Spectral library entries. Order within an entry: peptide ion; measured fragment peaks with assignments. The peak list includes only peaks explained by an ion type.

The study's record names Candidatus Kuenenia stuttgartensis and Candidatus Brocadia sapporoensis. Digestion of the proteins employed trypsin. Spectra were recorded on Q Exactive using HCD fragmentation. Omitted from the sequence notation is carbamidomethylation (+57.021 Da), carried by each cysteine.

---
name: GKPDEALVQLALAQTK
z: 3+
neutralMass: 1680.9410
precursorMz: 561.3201
ms2:
  938.491: 261  # b9
  872.517: 133  # y8
  855.491: 245  # y8-NH3
  810.433: 309  # b8
  744.460: 545  # y7
  711.366: 755  # b7
  693.355: 95  # b7-H2O
  683.371: 76  # a7
  631.376: 999  # y6
  625.318: 234  # internal PDEALV
  598.282: 353  # b6
  527.245: 97  # b5
  526.250: 586  # internal PDEAL
  447.255: 902  # y4
  429.245: 94  # y4-H2O
  427.757: 96  # y8-H2O^2+
  413.166: 685  # internal PDEA
  384.223: 96  # internal ALAQ
  376.218: 286  # y3
  369.249: 72  # internal LALA
  359.191: 390  # y3-NH3
  358.207: 313  # y3-H2O
  342.129: 522  # internal PDE
  341.217: 77  # internal LVQ
  341.181: 125  # internal KPD
  316.113: 111  # internal DEA
  314.170: 85  # internal EAL
  313.186: 246  # internal QLA
  301.150: 132  # internal AQT
  298.212: 115  # internal LAL
  296.160: 83  # internal EAL-H2O
  256.165: 110  # internal ALA
  248.160: 545  # y2
  230.149: 132  # y2-H2O
  230.113: 146  # internal QT
  228.134: 239  # internal VQ
  213.159: 73  # internal LV
  213.086: 371  # internal PD
  212.102: 120  # internal QT-H2O
  200.102: 244  # internal AQ
  186.123: 436  # b2
  185.164: 124  # internal LV-CO
  185.128: 458  # internal AL
  185.092: 90  # internal PD-CO
  157.133: 426  # internal AL-CO
  147.112: 164  # y1
  130.086: 117  # y1-NH3
  129.102: 978  # y1-H2O
Estimated confidence: very strong, 99%